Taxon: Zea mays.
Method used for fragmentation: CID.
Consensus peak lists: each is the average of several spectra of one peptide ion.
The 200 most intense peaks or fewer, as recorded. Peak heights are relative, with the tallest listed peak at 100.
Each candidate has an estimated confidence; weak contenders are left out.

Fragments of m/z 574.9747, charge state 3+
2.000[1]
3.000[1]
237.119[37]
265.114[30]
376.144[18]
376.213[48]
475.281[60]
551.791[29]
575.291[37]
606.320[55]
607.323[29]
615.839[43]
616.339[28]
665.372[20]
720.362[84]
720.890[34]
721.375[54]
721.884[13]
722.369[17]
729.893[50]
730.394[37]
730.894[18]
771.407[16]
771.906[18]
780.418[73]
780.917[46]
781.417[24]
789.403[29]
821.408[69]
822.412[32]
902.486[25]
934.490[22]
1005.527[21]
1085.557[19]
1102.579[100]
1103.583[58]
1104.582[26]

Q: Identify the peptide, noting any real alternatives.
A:
1. YTEVKPALTNMVSAAK (confidence 99%)

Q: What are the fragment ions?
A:
- 376.213: y4
- 475.281: y5
- 606.320: y6
- 720.362: y7
- 821.408: y8
- 934.490: y9
- 1005.527: y10
- 1102.579: y11
- 551.791: y11^2+
- 615.839: y12^2+
- 665.372: y13^2+
- 729.893: y14^2+
- 780.418: y15^2+
- 265.114: b2
- 789.403: b7
- 902.486: b8
- 1085.557: y11-17
- 720.890: y14-18^2+
- 721.375: y14-17^2+
- 771.906: y15-17^2+
- 376.144: b3-18
- 237.119: a2
- 607.323: y6 isotope
- 616.339: y12^2+ isotope
- 721.884: y14-17^2+ isotope
- 730.394: y14^2+ isotope
- 730.894: y14^2+ 2nd isotope
- 780.917: y15^2+ isotope
- 781.417: y15^2+ 2nd isotope
- 822.412: y8 isotope
- 1103.583: y11 isotope
- 1104.582: y11 2nd isotope

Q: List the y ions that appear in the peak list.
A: y4, y5, y6, y7, y8, y9, y10, y11, y12, y13, y14 and y15.

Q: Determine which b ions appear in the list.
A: b2, b7 and b8.

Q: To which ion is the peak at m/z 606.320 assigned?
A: That's y6 at m/z 606.320, in other words the last 6 residues (MVSAAK), charge 1+.

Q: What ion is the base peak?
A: The identity of the m/z 1102.579 peak is y11: the last 11 residues (PALTNMVSAAK), charge 1+.